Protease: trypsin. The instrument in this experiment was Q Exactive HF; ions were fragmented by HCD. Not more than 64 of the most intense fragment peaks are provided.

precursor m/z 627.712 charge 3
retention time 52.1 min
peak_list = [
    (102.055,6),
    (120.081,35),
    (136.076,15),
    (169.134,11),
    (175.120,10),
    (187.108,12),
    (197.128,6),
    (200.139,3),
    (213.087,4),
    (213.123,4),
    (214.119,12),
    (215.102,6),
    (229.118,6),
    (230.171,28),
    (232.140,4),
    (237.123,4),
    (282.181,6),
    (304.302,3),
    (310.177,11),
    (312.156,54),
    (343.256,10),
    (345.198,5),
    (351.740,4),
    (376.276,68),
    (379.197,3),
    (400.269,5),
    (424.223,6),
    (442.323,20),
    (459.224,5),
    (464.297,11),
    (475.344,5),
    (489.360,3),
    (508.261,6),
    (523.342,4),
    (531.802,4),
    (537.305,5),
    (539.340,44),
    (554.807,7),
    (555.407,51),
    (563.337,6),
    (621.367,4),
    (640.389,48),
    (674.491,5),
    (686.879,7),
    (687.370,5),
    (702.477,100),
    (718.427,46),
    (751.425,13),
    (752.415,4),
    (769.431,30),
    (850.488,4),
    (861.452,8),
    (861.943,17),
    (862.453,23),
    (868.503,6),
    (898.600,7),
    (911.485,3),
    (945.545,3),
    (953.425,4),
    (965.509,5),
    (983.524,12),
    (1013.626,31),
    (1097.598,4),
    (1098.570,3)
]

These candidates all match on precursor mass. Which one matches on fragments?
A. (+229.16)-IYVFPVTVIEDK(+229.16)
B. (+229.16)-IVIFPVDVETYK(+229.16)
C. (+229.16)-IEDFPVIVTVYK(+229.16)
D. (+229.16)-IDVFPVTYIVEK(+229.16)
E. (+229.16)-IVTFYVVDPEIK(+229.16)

Choice B, (+229.16)-IVIFPVDVETYK(+229.16). b and y ions that find a matching peak: 2 for A, 12 for B, 3 for C, 2 for D and 4 for E.

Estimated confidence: 0.99
Identified fragments: b4 702.48; y1 376.28; PVD internal 312.16; b3 555.41; y3 640.39; y2 539.34; immonium F 120.08; b7 1013.63; y4 769.43; whole tag 230.17; b2 442.32; immonium Y 136.08; y4-H2O 751.43; y6 983.52; VD-CO internal 187.11; PV-CO internal 169.13; b1 343.26; b6 898.60; VD internal 215.10; PV internal 197.13; VE internal 229.12; immonium E 102.06; y5 868.50; y6-H2O 965.51; FPVD internal 459.22; y5-H2O 850.49